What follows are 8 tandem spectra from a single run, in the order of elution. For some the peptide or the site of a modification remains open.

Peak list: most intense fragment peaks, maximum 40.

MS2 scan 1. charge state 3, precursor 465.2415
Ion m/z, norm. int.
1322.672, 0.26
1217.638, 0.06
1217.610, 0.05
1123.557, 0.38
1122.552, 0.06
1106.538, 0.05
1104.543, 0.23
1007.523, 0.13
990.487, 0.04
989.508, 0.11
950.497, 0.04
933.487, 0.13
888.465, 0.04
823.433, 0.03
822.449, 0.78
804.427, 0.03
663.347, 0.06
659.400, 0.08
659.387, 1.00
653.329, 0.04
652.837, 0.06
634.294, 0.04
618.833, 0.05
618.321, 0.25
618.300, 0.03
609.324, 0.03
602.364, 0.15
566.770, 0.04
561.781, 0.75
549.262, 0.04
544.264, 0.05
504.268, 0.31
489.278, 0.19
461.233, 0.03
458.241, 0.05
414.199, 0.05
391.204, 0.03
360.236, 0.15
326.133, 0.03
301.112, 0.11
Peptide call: ASLDGQYGLEK(cam)R
Probability correct: 0.75
Peak assignments: internal DGQ (301.112), y2 (360.236), internal LDGQ (414.199), y3 (489.278), y8 2+ (504.268), y9 2+ (561.781), y4 (602.364), y10-H2O 2+ (609.324), y10 2+ (618.321), y11-H2O 2+ (652.837), y11-NH3 2+ (653.329), y5 (659.387), y6-H2O (804.427), y6 (822.449), y7-NH3 (933.487), y7 (950.497), y8-H2O (989.508), y8 (1007.523), y9-H2O (1104.543), y9 (1122.552), y10-H2O (1217.638), y11 (1322.672)

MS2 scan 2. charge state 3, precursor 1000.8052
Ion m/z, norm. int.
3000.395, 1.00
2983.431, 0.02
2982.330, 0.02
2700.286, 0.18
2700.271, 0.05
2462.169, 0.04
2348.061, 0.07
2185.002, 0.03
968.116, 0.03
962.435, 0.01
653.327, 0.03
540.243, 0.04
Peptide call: GGGEPAAIYFDNSQT(-h2o)GWYLGMDKDGQLK
Probability correct: 0.10
Other candidates: GGGEPAAIYFD(-h2o)NSQTGWYLGMDKDGQLK (prob. 0.05); GGGEPAAIYFDNSQTGWYLGMD(-h2o)KDGQLK (prob. 0.05); GGGEPAAIYFDNSQTGWYLGMDKD(-h2o)GQLK (prob. 0.05)
Peak assignments (first sequence): b7 (540.243), b8 (653.327), y19 (2185.002), y20 (2348.061), y24 (2700.271), precursor (3000.395)

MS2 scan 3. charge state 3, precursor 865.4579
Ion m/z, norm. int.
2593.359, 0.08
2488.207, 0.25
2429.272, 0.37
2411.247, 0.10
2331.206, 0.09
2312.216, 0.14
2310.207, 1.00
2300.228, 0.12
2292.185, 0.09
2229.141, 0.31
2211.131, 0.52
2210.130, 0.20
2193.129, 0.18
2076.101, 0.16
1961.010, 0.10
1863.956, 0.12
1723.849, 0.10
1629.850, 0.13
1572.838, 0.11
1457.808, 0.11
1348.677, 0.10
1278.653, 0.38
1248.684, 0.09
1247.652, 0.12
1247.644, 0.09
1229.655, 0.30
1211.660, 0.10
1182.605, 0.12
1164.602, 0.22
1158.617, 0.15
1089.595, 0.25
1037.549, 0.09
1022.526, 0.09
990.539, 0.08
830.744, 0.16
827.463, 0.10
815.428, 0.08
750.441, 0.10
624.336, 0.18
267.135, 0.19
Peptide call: LTKPAGSTAYVSAPIDGPLGSGSTVTF
Probability correct: 0.90
PTMs: none | Formula: C116H184N28O39 | Theoretical neutral mass: 2593.3275 Da | Peptide ends: one end was not made by the enzyme
Peak assignments: y2 (267.135), b13 2+ (624.336), b17 2+ (815.428), b9 (827.463), b10 (990.539), y11 (1022.526), b11 (1089.595), b12-H2O (1158.617), b25 2+ (1164.602), b13-H2O (1229.655), b13 (1247.652), b15 (1457.808), b16 (1572.838), b17 (1629.850), b24-H2O (2211.131), b24 (2229.141), b25-H2O (2310.207), b26-H2O (2411.247), b26 (2429.272)

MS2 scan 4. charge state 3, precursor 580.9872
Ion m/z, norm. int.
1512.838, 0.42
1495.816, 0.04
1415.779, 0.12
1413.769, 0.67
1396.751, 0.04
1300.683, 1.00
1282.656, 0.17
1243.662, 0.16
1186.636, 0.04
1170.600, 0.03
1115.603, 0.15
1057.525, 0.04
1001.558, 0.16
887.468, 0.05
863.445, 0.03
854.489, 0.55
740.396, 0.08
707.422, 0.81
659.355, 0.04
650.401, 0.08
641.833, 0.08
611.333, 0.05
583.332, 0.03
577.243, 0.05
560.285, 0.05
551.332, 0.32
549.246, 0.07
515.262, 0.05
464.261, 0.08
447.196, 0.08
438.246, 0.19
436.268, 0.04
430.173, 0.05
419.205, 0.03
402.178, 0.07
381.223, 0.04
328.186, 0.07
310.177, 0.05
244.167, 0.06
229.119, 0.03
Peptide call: EVVIGGANFFGVLGHPK
Probability correct: 0.99
PTMs: none | Formula: C82H125N21O21 | Theoretical neutral mass: 1739.9359 Da | Peptide ends: one end was not made by the enzyme
Peak assignments: b2 (229.119), y2 (244.167), b3-H2O (310.177), b3 (328.186), y3 (381.223), y4 (438.246), y5 (551.332), y6 (650.401), y7 (707.422), b8 (740.396), y8 (854.489), b9 (887.468), y9 (1001.558), y10 (1115.603), y11 (1186.636), y12 (1243.662), y13 (1300.683), y14-NH3 (1396.751), y14 (1413.769), y15-NH3 (1495.816), y15 (1512.838)

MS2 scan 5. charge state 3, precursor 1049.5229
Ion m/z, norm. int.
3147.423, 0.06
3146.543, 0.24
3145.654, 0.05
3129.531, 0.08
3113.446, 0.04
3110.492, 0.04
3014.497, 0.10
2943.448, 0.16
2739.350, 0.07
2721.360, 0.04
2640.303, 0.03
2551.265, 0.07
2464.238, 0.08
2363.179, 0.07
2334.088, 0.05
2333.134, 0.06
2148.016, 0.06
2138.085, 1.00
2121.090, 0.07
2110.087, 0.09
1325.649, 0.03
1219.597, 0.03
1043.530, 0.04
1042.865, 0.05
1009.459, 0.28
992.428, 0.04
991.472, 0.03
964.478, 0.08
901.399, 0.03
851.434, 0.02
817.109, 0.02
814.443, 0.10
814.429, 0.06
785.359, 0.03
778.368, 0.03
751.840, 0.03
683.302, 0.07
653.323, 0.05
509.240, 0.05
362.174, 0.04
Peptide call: M(ox)ITPELIPSPFAAQGDKDPIPQTSSTGFAN
Probability correct: 0.90
PTMs: oxidation on M1 | Formula: C139H216N34O47S | Theoretical neutral mass: 3145.5278 Da | Peptide ends: one end was not made by the enzyme
Peak assignments: b3 (362.174), y5 (509.240), y7 (683.302), b7 (814.443), b18 2+ (964.478), y10-NH3 (992.428), y10 (1009.459), precursor-H2O 3+ (1043.530), y12 (1219.597), a20 (2110.087), b20-NH3 (2121.090), b20 (2138.085), y23 (2333.134), b22 (2363.179), b23 (2464.238), b24 (2551.265), b26-H2O (2721.360), b26 (2739.350), b28 (2943.448), b29 (3014.497), precursor (3146.543)

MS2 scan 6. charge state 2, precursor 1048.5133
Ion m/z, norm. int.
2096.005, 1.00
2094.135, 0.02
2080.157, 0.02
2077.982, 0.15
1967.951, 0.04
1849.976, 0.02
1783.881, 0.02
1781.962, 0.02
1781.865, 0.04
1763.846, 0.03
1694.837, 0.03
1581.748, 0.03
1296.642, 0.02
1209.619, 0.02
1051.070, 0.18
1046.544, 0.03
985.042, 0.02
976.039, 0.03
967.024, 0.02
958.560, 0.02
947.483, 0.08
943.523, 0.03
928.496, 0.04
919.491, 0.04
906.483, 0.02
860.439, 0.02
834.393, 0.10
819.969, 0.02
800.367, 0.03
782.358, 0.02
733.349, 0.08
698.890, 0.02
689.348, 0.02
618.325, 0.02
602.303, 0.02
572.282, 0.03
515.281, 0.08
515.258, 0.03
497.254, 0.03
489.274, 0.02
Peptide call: unassigned

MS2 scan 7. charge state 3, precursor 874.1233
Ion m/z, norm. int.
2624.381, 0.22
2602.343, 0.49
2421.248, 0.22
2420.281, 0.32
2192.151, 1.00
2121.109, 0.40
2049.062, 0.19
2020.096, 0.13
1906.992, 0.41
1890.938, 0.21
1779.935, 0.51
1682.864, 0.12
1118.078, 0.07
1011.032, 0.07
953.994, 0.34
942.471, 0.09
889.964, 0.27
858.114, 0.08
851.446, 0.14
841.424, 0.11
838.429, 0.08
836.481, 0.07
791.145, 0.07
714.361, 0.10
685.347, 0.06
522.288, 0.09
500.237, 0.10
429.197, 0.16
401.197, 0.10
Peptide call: AEN(deam)IATIQPLITWVDTEHNAVQR
Probability correct: 0.85
PTMs: deamidation on N3 | Formula: C115H182N32O38 | Theoretical neutral mass: 2619.3293 Da
Peak assignments: b4 (429.197), b5 (500.237), b7 (714.361), y14 2+ (841.424), y15 2+ (889.964), y16 2+ (953.994), y16 (1906.992), y17 (2020.096), y18 (2121.109), y19 (2192.151), y21 (2420.281)

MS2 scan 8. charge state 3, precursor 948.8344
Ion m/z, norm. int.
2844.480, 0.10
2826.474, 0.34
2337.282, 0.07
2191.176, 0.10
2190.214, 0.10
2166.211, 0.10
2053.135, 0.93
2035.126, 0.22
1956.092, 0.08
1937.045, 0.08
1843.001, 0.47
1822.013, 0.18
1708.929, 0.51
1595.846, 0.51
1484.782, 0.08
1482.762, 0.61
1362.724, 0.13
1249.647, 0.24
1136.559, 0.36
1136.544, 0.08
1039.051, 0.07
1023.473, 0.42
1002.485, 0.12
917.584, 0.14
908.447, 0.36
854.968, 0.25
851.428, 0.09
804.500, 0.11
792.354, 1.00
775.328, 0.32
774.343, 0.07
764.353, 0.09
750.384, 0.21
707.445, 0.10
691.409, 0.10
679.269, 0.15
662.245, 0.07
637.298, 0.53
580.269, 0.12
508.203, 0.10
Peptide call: SQEYGNIPLPVGNLIIIDGTIGW(diox)SGAK
Probability correct: 0.85
PTMs: dioxidation on W23 | Formula: C128H202N32O41 | Theoretical neutral mass: 2843.4705 Da
Peak assignments: b4 (508.203), y5 (580.269), y6 (637.298), b6-NH3 (662.245), b6 (679.269), y7 (750.384), a7 (764.353), b7-H2O (774.343), b7-NH3 (775.328), b7 (792.354), y8 (851.428), y9 (908.447), b9 (1002.485), y10 (1023.473), y11 (1136.559), y12 (1249.647), y13 (1362.724), b14 (1482.762), b15 (1595.846), b16 (1708.929), b17 (1822.013), y18 (1843.001), b18 (1937.045), y19 (1956.092), y20-H2O (2035.126), y20 (2053.135), y21 (2166.211), b21-NH3 (2191.176), y23 (2337.282), precursor (2844.480)

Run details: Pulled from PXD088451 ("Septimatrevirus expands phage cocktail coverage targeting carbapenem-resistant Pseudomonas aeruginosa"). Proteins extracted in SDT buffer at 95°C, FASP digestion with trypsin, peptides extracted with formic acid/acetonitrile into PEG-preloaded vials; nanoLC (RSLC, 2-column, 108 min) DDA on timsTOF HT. Protease: trypsin. The measurements were made on timsTOF HT.